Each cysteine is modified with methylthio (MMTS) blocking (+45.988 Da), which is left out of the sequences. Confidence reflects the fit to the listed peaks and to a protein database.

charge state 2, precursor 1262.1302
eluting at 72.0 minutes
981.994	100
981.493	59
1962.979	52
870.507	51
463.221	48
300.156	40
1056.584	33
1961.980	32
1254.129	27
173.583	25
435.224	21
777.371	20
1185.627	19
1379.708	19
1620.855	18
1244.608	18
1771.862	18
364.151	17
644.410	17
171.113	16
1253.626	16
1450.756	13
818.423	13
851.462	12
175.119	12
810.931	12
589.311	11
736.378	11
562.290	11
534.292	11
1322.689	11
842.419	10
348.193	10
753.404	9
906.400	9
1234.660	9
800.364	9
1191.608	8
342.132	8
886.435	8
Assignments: 175.119 = y1+, 644.410 = y6+, 870.507 = y8+, 1056.584 = y9+, 1185.627 = y10+, 1322.689 = y11+, 1379.708 = y12+, 1450.756 = y13+, 1620.855 = y15+, 810.931 = y15++, 1961.980 = y18+, 981.493 = y18++, 171.113 = b2+, 300.156 = b3+, 463.221 = b4+, 562.290 = b5+, 435.224 = a4+, 534.292 = a5+, 1253.626 = precursor-NH3++, 342.132 = int PED, 364.151 = int AEY, 981.994 = y18++ 13C, 1254.129 = precursor-NH3++ 13C, 1962.979 = y18+ 13C
Suggested sequence: VAEYVPEDGLAGHEWPEGSLVLR
Probability: 0.99
Elemental formula: C114H171N29O36

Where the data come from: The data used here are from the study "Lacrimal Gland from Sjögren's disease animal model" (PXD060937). The sample was sourced from Mus musculus. Recorded for this sample: material: lacrimal gland; strain: NOR/LtJ (NOD-derived); health: Sjögren's disease model (dry eye); time: 38 weeks of age; extract: urea lysate, S-Trap tryptic digest. Digestion protease: trypsin. The spectra come from Orbitrap Fusion ETD, and fragmentation was by HCD.